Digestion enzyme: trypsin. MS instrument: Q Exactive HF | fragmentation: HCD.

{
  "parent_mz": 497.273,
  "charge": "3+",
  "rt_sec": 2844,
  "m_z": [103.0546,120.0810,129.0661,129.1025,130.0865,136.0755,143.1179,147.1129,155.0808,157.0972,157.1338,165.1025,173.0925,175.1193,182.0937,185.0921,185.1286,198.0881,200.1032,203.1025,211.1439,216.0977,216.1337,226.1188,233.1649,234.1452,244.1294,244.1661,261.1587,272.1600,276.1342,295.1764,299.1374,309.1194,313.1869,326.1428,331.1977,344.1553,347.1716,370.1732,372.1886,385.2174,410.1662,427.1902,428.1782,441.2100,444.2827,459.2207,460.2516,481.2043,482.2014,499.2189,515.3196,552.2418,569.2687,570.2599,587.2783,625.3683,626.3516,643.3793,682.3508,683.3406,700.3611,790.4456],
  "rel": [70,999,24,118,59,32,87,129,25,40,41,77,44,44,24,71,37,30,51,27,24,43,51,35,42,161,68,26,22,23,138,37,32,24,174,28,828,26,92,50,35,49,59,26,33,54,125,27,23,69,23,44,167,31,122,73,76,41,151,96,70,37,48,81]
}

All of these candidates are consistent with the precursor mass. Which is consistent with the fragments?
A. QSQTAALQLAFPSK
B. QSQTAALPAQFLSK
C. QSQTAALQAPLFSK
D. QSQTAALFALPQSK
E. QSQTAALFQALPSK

E; QSQTAALFQALPSK. Ion matches (b and y): 8 for A, 7 for B, 7 for C, 8 for D and 11 for E.

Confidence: 0.99
Ions assigned: 120.0810 [F immonium], 331.1977 [y3], 313.1869 [y3-H2O], 515.3196 [y5], 234.1452 [y2], 626.3516 [y6-NH3], 276.1342 [internal FQ], 147.1129 [y1], 444.2827 [y4], 569.2687 [b6-H2O], 129.1025 [y1-H2O], 643.3793 [y6], 347.1716 [internal FQA], 790.4456 [y7], 587.2783 [b6], 185.0921 [internal PS], 682.3508 [b7-H2O], 244.1294 [internal TAA], 130.0865 [y1-NH3], 200.1032 [internal QA], 216.1337 [y2-H2O], 700.3611 [b7], 173.0925 [internal TA], 499.2189 [b5-NH3], 216.0977 [b2], 233.1649 [internal LF-CO], 625.3683 [y6-H2O], 157.1338 [internal AL-CO], 157.0972 [y3-H2O²⁺], 683.3406 [b7-NH3], 185.1286 [internal AL], 372.1886 [internal QTAA], 226.1188 [internal TAA-H2O], 428.1782 [b4-NH3], 198.0881 [b2-H2O], 326.1428 [b3-H2O], 344.1553 [b3], 427.1902 [b4-H2O], 155.0808 [internal TA-H2O], 211.1439 [internal LP], 261.1587 [internal LF]